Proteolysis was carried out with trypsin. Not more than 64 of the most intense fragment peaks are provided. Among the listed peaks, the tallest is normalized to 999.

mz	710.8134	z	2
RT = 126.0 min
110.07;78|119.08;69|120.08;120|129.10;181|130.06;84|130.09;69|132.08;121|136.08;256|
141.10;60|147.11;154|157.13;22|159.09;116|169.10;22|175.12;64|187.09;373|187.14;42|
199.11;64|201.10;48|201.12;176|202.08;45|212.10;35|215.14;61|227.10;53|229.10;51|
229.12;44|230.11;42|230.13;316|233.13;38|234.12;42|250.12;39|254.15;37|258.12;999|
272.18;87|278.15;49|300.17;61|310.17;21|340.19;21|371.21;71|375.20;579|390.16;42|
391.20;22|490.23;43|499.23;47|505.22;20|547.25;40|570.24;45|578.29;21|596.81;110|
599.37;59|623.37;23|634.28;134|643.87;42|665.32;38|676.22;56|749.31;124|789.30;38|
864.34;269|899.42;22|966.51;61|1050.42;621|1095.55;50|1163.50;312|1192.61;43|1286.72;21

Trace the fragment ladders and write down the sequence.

Precursor neutral mass is 1419.612 Da (m/z 710.8134, charge state 2+).

y series, read from the C-terminus, starting from water plus a proton (19.018):
y1 147.11: +128.09 = K
y2 278.15: +131.04 = M
y3 375.20: +97.05 = P
y4 490.23: +115.03 = D
y5 547.25: +57.02 = G
y6 634.28: +87.03 = S
y7 749.31: +115.03 = D
y8 864.34: +115.03 = D
y9 1050.42: +186.08 = W
y10 1163.50: +113.08 = L/I
Subtracting the last y ion from MH+: 257.12 = tentatively A + W, or E + K, or E + Q, order unknown

b ions read from the N-terminal end; the starting point is a proton (1.007):
b2 258.12: +257.11 = tentatively A + W, or E + Q, order unknown
b3 371.21: +113.09 = L/I

Together the steps give <gap 257.11>LWDDSGDPMK, with each open stretch written as its mass. I and L are not distinguished.

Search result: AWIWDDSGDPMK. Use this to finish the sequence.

Gap 257.11 -> AW (257.116)
The peptide's calculated mass is 1419.613 Da.

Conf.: 99%
Labelled peaks: y1 = 147.11; y2 = 278.15; y3 = 375.20; y4 = 490.23; y5 = 547.25; y6 = 634.28; y7 = 749.31; y8 = 864.34; y9 = 1050.42; y10 = 1163.50; b2 = 258.12; b3 = 371.21; y1-H2O = 129.10; y1-NH3 = 130.09; a2 = 230.13; PM-CO internal = 201.10; PM internal = 229.10; WI-CO internal = 272.18; WI internal = 300.17; imm W = 159.09